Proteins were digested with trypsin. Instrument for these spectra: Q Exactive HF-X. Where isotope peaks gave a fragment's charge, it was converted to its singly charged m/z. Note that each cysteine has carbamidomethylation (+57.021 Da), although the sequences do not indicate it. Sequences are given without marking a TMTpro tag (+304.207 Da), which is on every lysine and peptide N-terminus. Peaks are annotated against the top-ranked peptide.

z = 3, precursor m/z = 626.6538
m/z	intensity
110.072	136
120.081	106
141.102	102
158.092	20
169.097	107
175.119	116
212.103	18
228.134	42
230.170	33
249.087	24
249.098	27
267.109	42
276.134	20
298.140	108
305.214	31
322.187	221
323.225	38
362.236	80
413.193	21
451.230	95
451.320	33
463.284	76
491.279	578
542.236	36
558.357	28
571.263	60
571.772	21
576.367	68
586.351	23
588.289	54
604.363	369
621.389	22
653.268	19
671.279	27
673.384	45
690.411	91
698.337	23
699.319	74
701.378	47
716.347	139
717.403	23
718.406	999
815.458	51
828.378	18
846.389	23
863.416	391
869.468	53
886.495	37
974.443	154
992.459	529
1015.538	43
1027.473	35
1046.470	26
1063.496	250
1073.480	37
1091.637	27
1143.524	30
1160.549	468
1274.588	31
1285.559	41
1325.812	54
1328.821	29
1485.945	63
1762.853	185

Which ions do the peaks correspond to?
110.072 is imm. H; 120.081 is imm. F; 141.102 is internal PA-CO; 158.092 is y1-NH3; 169.097 is internal PA; 175.119 is y1; 212.103 is internal NP; 228.134 is internal LN; 249.098 is internal HE-H2O; 267.109 is internal HE; 276.134 is internal FQ; 298.140 is internal PAE; 305.214 is tag ion; 322.187 is y2; 362.236 is b1; 413.193 is internal FQH; 451.230 is y3; 463.284 is a2; 491.279 is b2; 542.236 is internal EFQH; 571.263 is y4-NH3; 571.772 is y9-H2O^2; 576.367 is a3; 586.351 is b3-H2O; 588.289 is y4; 604.363 is b3; 690.411 is a4; 698.337 is y5-H2O; 699.319 is y5-NH3; 701.378 is b4-NH3; 716.347 is y5; 718.406 is b4; 815.458 is b5; 846.389 is y6-NH3; 863.416 is y6; 869.468 is b6-NH3; 886.495 is b6; 974.443 is y7-H2O; 992.459 is y7; 1015.538 is b7; 1046.470 is y8-NH3; 1063.496 is y8; 1143.524 is y9-NH3; 1160.549 is y9; 1274.588 is y10

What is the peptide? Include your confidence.
GELNPAEFQHEFR, probability 99%

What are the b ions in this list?
b1, b2, b3, b4, b5, b6 and b7.